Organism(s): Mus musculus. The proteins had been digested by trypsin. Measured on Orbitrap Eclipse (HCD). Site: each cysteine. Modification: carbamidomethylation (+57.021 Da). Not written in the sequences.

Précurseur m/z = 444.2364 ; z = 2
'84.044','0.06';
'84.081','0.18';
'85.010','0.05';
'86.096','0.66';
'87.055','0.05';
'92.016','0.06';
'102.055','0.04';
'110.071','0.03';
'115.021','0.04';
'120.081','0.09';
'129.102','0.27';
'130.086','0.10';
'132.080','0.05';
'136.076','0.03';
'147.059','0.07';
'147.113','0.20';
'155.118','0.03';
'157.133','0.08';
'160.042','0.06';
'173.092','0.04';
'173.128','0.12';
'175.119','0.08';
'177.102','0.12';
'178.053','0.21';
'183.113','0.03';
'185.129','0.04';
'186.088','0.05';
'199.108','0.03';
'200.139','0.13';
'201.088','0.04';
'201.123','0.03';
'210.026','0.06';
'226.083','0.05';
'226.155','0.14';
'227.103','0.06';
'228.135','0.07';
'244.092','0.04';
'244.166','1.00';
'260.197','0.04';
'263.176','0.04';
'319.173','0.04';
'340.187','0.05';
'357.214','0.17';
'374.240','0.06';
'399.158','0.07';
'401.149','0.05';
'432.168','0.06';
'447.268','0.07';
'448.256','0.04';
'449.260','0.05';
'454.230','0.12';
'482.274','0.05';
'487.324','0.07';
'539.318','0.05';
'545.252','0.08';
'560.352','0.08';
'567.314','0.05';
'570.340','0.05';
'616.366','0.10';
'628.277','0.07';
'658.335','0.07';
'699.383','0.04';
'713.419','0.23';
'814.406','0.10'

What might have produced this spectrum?
(+43.01)-MPEINIK (confidence 90%)

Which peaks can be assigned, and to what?
147.113 [y1] | 260.197 [y2] | 374.240 [y3] | 487.324 [y4] | 244.166 [y4 2+] | 616.366 [y5] | 713.419 [y6] | 357.214 [y6 2+] | 401.149 [b3] | 628.277 [b5] | 129.102 [y1-H2O] | 130.086 [y1-NH3] | 147.059 [a1] | 199.108 [internal-PE-CO] | 200.139 [internal-IN-CO] | 227.103 [internal-PE] | 228.135 [internal-IN] | 340.187 [internal-PEI] | 454.230 [internal-PEIN] | 567.314 [internal-PEINI] | 84.044 [E-H2O immonium] | 84.081 [K-NH3 immonium] | 86.096 [L/I immonium] | 87.055 [N immonium] | 102.055 [E immonium]